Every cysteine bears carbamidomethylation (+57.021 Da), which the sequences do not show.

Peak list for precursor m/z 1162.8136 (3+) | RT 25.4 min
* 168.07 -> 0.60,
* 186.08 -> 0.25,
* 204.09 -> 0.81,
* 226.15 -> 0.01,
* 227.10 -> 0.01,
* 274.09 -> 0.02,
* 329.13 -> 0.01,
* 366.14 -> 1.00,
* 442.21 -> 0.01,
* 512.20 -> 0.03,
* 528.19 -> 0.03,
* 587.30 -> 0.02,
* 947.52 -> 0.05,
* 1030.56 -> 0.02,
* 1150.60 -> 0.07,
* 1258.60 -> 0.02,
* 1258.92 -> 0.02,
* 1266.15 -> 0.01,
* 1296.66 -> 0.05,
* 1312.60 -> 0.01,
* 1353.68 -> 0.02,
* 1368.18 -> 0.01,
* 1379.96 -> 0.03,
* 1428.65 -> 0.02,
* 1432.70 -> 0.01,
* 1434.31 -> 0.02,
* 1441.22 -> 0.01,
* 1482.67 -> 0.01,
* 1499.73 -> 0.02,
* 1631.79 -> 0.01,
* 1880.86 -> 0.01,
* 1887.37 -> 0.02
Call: none found

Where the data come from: Proteolytic enzyme: trypsin. Fragmentation type: HCD.